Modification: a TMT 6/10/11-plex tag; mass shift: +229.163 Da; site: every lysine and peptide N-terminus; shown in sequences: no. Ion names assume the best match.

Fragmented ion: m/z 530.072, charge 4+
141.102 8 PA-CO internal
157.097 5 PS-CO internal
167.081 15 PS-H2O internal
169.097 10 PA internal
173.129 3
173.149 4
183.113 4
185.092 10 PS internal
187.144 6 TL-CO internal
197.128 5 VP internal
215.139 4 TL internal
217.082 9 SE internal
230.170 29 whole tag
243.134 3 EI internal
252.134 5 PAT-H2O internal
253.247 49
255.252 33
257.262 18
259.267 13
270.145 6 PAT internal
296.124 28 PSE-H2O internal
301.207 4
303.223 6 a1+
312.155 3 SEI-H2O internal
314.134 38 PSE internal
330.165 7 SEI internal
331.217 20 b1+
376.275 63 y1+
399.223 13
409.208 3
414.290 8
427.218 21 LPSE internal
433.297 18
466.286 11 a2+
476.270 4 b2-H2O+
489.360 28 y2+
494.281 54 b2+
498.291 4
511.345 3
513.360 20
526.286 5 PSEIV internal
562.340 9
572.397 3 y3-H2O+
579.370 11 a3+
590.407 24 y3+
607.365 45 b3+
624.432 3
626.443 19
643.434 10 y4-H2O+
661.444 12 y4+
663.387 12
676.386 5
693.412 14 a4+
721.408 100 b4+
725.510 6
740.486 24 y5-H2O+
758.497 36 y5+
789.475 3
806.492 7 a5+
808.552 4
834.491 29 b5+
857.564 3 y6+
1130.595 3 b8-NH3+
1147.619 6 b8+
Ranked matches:
#1 TYLNLPSEIVPATLK	99%
Modifications: only the fixed ones; Molecular formula: C93[13C]8H167N19[15N]2O27; Calculated mass: 2116.2549 Da; Bond coverage: 12 of 14; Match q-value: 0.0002; Order not fixed by the main ion series: P6-E8

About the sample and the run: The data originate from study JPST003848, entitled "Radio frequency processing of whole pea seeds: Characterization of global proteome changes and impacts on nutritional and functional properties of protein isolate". The sample material stems from Lathyrus oleraceus subsp. oleraceus. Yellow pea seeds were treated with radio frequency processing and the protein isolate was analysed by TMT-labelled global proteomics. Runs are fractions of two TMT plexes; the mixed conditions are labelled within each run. Enzyme used for proteolysis: trypsin. Recorded on Q Exactive.